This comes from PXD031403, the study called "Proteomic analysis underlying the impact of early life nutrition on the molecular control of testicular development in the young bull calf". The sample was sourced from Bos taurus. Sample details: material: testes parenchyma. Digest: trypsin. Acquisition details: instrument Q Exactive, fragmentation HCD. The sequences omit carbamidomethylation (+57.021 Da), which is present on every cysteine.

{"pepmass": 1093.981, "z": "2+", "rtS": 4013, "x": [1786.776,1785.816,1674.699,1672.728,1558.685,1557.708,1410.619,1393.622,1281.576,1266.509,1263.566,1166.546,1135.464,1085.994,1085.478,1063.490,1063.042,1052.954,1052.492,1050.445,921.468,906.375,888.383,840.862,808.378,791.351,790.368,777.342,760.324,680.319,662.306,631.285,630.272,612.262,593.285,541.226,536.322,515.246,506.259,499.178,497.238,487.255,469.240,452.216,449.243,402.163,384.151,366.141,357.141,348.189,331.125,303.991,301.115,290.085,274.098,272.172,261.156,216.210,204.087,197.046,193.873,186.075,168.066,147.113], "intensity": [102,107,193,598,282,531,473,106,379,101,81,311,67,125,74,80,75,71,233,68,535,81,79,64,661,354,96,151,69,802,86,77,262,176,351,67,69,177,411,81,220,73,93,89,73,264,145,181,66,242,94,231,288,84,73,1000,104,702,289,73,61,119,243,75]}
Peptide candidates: {"AGGDTLDFEDNMIQSSGTSNK": "99%"}
Modifications: none | Chemical formula: C88H139N25O38S | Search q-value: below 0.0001 | Source protein: LRR binding FLII interacting protein 1 (LRRFIP1, A0A3Q1MHP5) | Residues: 953-973 | Species: Bos taurus | Neutral mass: 2185.947 Da
Explained peaks:
* 680.319 = y7
* 808.378 = y8
* 1672.728 = y15
* 921.468 = y9
* 1557.708 = y14
* 1410.619 = y13
* 506.259 = y5
* 1281.576 = y12
* 791.351 = y8-NH3
* 593.285 = y6
* 1166.546 = y11
* 301.115 = b4
* 402.163 = b5
* 630.272 = b7
* 348.189 = y3
* 1052.492 = y10
* 497.238 = b6-H2O
* 515.246 = b6
* 612.262 = b7-H2O
* 777.342 = b8
* 384.151 = b5-H2O
* 1785.816 = y16
* 261.156 = y2
* 1266.509 = b12
* 790.368 = y8-H2O
* 331.125 = internal GGDT
* 662.306 = y7-H2O
* 1263.566 = y12-H2O
* 906.375 = b9
* 888.383 = b9-H2O
* 147.113 = y1
* 1085.478 = precursor-NH3++
* 449.243 = y4
* 487.255 = a6
* 1135.464 = b11